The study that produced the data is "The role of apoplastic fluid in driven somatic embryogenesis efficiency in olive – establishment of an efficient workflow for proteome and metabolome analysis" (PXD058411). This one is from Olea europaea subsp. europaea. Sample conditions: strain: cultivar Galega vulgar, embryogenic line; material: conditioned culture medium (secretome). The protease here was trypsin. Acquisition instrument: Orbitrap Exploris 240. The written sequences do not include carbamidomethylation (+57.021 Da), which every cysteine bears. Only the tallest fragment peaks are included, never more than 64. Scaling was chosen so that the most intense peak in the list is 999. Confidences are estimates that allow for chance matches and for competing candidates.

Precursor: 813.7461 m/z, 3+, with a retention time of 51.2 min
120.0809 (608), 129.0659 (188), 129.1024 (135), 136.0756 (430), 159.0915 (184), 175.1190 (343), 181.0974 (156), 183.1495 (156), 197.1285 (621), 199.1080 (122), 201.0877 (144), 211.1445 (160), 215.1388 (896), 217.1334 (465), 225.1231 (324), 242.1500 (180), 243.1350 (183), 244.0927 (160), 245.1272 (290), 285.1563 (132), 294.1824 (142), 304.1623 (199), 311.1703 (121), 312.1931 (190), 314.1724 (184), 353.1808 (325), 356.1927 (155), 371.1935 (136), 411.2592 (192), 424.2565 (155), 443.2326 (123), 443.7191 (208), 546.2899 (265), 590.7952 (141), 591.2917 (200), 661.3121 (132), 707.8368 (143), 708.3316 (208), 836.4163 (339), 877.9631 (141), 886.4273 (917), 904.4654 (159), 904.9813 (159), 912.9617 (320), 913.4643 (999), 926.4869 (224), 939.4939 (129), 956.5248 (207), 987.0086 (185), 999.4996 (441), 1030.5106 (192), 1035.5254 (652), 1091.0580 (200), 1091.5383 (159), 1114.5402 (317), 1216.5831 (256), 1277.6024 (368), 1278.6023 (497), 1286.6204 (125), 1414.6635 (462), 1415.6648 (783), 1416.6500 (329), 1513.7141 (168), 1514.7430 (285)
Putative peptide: EIQPFPTLVHYDIPQDLEER, very strong
Monoisotopic mass: 2438.2118 Da
Mass error: +1.9 ppm
Intensity explained: 56%
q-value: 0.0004
Protein's organism: Olea europaea
Measured neutral mass: 2438.216 Da
Order not fixed by the main ion series: E1-I2, P4-F5, P6-V9, D12-I13, P14-Q15, L17-E18
Ion assignments: 886.43 y7, 215.14 a2, 1415.66 y11 isotope, 120.08 imm F, 1278.60 y10 isotope, 217.13 internal PF-CO, 1414.66 y11, 136.08 imm Y, 1277.60 y10, 175.12 y1, 353.18 b3-H2O, 225.12 b2-H2O, 912.96 y15++, 1114.54 y9, 245.13 internal PF, 546.29 y4, 443.72 y7++, 304.16 y2, 411.26 internal PTLV, 312.19 internal PTL, 243.14 b2, 242.15 internal IQ, 211.14 internal IP, 244.09 internal QD, 181.10 internal PT-H2O, 183.15 internal IP-CO, 707.84 y11++, 294.18 internal PTL-H2O, 371.19 b3, 661.31 y5, 443.23 internal PFPT, 199.11 internal PT